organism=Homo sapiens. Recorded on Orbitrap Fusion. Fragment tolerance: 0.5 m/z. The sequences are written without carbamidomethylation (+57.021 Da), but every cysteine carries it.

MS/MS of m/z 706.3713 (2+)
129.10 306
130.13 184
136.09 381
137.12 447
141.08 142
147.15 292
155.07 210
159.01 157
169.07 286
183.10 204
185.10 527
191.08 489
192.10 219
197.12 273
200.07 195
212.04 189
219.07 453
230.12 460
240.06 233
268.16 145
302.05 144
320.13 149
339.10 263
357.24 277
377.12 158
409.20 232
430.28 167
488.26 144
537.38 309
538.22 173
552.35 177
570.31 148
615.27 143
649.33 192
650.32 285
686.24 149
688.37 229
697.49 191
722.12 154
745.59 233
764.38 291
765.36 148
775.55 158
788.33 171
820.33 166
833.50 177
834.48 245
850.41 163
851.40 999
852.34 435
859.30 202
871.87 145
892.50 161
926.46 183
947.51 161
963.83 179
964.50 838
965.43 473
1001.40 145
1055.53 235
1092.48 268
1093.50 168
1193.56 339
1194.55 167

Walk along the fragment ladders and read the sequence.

The uncharged mass of the precursor at m/z 706.3713 (2+) is 1410.728 Da.

Reading the y ions from the C-terminus, with water plus a proton (19.018) as the start:
y(n) 185.10: +166.08 = a gap (residues unknown)
y(n) 409.20: +224.10 = a gap that may be H + S (this step gives no order)
y(n) 537.38: +128.18 = K/Q
y(n) 650.32: +112.94 = L/I
y(n) 764.38: +114.06 = N
y(n) 851.40: +87.02 = S
y(n) 964.50: +113.10 = L/I
y(n) 1092.48: +127.98 = K/Q
y(n) 1193.56: +101.08 = T
Subtracting the last y ion from MH+: 218.18 = a gap that may be A + F, or A + M(+15.99), or M + S (this step gives no order)

b-ion series, N-terminus onward, starting at 1.007 (a proton):
b2 219.07: +218.06 = a gap that may be A + F, or A + M(+15.99), or M + S (this step gives no order)
b3 320.13: +101.06 = T

These singly charged ions give only part of the sequence: [218.06]T(K/Q)LSNL(K/Q)[224.10][166.08]. Leu and Ile weigh the same, so both are written L.

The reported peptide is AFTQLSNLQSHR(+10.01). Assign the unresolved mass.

AF accounts for the 218.06 gap (calc. 218.106).
SH accounts for the 224.10 gap (calc. 224.091).
R(+10.01) accounts for the 166.08 gap (calc. 166.109).
Calculated mass 1410.724 Da; observed 1410.728 Da.

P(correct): 99%
Explained peaks:
  185.10 y1
  191.08 a2
  219.07 b2
  302.05 b3-H2O
  320.13 b3
  409.20 y3
  537.38 y4
  650.32 y5
  697.49 parent-H2O++
  764.38 y6
  765.36 y6 13C
  851.40 y7
  852.34 y7 13C
  964.50 y8
  965.43 y8 13C
  1092.48 y9
  1093.50 y9 13C
  1193.56 y10
  1194.55 y10 13C